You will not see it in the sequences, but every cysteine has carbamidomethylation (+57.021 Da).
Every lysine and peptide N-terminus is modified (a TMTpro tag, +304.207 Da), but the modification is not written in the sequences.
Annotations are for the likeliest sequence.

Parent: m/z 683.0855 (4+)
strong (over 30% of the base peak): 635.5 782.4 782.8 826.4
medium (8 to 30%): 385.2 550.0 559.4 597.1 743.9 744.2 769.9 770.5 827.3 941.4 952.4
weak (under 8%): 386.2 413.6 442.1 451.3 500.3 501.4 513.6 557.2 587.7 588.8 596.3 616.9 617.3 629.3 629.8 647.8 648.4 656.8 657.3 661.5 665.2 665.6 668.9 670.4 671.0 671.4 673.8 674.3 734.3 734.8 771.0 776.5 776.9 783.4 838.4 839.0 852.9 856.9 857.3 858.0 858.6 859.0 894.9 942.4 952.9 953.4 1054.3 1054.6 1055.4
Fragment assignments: y3 +PLR (385.2) | y4 +D (500.3) | y7 +PND (826.4) | y8 +D (941.4) | y9 +L (1054.6) | y10 2+ +H (596.3) | b10 2+ (769.9) | b11 2+ +H (838.4) | b13 2+ +LD (952.4) | b13 3+ (635.5) | b16 3+ +PND (744.2) | b17 3+ +D (782.4) | b2-NH3 or b11 3+ (559.4) | y3 13C (386.2) | y4 13C (501.4) | y7 13C (827.3) | y8 13C (942.4) | y9 13C (1055.4)
Proposed peptide: DRNEQTQYQAHLDPNDDPLR (confidence 0.99)
Mods: only the fixed ones
Calculated monoisotopic mass: 2728.3126 Da
Intensity explained: 61%
Cleavages seen: 6 of 19
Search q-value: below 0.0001
From protein: non-specific serine/threonine protein kinase (KY5_3134c, A0A291Q948)
Protein's organism: Streptomyces formicae
Neutral mass: 2728.313 Da
Order not shown by the fragments: D1-A10, P14-D16, P18-R20

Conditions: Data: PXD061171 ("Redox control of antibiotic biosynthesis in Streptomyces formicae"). Organism(s): Streptomyces formicae. The sample: material: whole-cell biomass; medium: SFM agar; time: 5 days growth. Proteins were digested with trypsin. The measurements used Orbitrap Eclipse as the mass spectrometer and CID for fragmentation. The fragment scans are low resolution (about ±0.5 m/z).